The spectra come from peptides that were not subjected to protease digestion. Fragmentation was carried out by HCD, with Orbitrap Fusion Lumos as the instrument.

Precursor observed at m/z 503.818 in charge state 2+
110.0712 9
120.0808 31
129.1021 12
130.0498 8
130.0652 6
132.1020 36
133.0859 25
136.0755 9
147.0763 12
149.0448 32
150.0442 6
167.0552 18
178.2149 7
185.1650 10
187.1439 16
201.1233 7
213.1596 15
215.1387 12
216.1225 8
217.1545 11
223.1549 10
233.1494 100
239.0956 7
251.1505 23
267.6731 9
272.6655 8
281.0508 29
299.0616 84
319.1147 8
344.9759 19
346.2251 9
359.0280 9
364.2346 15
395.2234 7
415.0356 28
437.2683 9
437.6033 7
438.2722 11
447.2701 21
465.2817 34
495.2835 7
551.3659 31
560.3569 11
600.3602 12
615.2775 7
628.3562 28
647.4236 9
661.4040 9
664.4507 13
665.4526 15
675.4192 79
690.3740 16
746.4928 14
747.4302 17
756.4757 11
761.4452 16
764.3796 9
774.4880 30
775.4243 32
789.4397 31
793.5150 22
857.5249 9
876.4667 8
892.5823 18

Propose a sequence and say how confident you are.
* HLITPLVTI	high, 99%

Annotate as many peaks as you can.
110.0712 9 imm H
120.0808 31 unknown
129.1021 12 unknown
130.0498 8 unknown
130.0652 6 unknown
132.1020 36 y1
133.0859 25 unknown
136.0755 9 unknown
147.0763 12 unknown
149.0448 32 unknown
150.0442 6 unknown
167.0552 18 unknown
178.2149 7 unknown
185.1650 10 unknown
187.1439 16 unknown
201.1233 7 unknown
213.1596 15 unknown
215.1387 12 y2-H2O
216.1225 8 unknown
217.1545 11 unknown
223.1549 10 a2
233.1494 100 y2
239.0956 7 unknown
251.1505 23 b2
267.6731 9 unknown
272.6655 8 b5-H2O^2
281.0508 29 unknown
299.0616 84 unknown
319.1147 8 unknown
344.9759 19 unknown
346.2251 9 b3-H2O
359.0280 9 unknown
364.2346 15 b3
395.2234 7 unknown
415.0356 28 unknown
437.2683 9 unknown
437.6033 7 unknown
438.2722 11 b8^2
447.2701 21 b4-H2O
465.2817 34 b4
495.2835 7 unknown
551.3659 31 unknown
560.3569 11 unknown
600.3602 12 unknown
615.2775 7 unknown
628.3562 28 unknown
647.4236 9 a6
661.4040 9 unknown
664.4507 13 unknown
665.4526 15 unknown
675.4192 79 b6
690.3740 16 unknown
746.4928 14 a7
747.4302 17 unknown
756.4757 11 unknown
761.4452 16 unknown
764.3796 9 unknown
774.4880 30 b7
775.4243 32 unknown
789.4397 31 unknown
793.5150 22 unknown
857.5249 9 b8-H2O
876.4667 8 unknown
892.5823 18 unknown

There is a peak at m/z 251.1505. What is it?
m/z 251.1505, ion b2, the first 2 residues (HL), charge 1+.

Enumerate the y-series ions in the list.
y1 and y2.